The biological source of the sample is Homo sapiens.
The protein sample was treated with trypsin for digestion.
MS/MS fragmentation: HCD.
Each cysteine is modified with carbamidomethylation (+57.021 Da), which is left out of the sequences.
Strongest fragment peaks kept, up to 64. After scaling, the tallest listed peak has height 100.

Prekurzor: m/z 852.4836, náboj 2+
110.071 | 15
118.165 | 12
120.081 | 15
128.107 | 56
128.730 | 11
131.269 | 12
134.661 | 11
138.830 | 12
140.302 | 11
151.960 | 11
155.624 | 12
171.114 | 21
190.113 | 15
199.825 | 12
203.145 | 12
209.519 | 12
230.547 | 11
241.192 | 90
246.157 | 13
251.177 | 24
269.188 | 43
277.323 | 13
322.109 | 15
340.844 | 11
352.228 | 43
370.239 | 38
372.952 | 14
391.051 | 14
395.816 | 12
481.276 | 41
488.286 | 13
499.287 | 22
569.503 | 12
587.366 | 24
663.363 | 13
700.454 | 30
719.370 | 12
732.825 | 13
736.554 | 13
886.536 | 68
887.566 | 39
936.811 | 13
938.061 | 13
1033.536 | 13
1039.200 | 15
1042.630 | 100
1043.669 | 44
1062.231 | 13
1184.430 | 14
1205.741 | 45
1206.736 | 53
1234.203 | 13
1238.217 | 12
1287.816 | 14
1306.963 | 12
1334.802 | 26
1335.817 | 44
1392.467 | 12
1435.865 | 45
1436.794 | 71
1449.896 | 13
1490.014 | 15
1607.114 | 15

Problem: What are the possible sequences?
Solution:
- [Acetyl]-LLTEYGVSVLVLEAR (high, 99%)

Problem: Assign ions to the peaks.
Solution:
128.107: a1
241.192: a2
246.157: y2
251.177: b2-H2O
269.188: b2
352.228: b3-H2O
370.239: b3
481.276: b4-H2O
488.286: y4
499.287: b4
587.366: y5
719.370: b6
886.536: y8
1042.630: y10

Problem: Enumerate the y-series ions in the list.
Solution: y2, y4, y5, y8 and y10.

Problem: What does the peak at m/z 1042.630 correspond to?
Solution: The signal at m/z 1042.630 is annotated y10: the last 10 residues (GVSVLVLEAR), charge 1+.

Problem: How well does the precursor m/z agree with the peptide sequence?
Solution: Using the theoretical m/z of 852.4825, one obtains an error of +1.2 ppm.

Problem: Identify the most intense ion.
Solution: The ion y10 accounts for m/z 1042.630: the last 10 residues (GVSVLVLEAR), charge 1+.